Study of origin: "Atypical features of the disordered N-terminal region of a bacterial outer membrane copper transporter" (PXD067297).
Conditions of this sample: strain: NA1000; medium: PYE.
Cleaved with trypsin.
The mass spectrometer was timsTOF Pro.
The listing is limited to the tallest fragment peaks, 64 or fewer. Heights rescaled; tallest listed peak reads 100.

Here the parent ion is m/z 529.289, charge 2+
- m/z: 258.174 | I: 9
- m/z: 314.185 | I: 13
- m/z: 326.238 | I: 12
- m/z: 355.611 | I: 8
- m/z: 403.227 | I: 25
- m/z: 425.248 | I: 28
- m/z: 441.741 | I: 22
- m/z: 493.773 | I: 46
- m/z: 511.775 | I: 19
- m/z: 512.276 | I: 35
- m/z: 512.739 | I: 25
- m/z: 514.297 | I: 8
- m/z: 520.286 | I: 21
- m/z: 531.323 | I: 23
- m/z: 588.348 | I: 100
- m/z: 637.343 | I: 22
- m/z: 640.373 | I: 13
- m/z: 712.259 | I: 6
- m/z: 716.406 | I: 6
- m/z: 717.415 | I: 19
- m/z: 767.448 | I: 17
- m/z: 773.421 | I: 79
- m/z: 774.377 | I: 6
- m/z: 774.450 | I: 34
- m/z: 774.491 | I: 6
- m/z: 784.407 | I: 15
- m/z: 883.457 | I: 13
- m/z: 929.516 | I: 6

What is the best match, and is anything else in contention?
AGGVGQGKLDR (confident)

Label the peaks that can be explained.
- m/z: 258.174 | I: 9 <?>
- m/z: 314.185 | I: 13 <internal-QGK>
- m/z: 326.238 | I: 12 <?>
- m/z: 355.611 | I: 8 <?>
- m/z: 403.227 | I: 25 <y3>
- m/z: 425.248 | I: 28 <?>
- m/z: 441.741 | I: 22 <?>
- m/z: 493.773 | I: 46 <y10(2+)>
- m/z: 511.775 | I: 19 <?>
- m/z: 512.276 | I: 35 <?>
- m/z: 512.739 | I: 25 <?>
- m/z: 514.297 | I: 8 <y4-NH3>
- m/z: 520.286 | I: 21 <precursor-H2O(2+)>
- m/z: 531.323 | I: 23 <y4>
- m/z: 588.348 | I: 100 <y5>
- m/z: 637.343 | I: 22 <b8-H2O>
- m/z: 640.373 | I: 13 <?>
- m/z: 712.259 | I: 6 <?>
- m/z: 716.406 | I: 6 <y6>
- m/z: 717.415 | I: 19 <?>
- m/z: 767.448 | I: 17 <?>
- m/z: 773.421 | I: 79 <y7>
- m/z: 774.377 | I: 6 <?>
- m/z: 774.450 | I: 34 <?>
- m/z: 774.491 | I: 6 <?>
- m/z: 784.407 | I: 15 <?>
- m/z: 883.457 | I: 13 <b10>
- m/z: 929.516 | I: 6 <y9>

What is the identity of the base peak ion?
The peak at m/z 588.348 comes from y5, that is, the last 5 residues (GKLDR), charge 1+.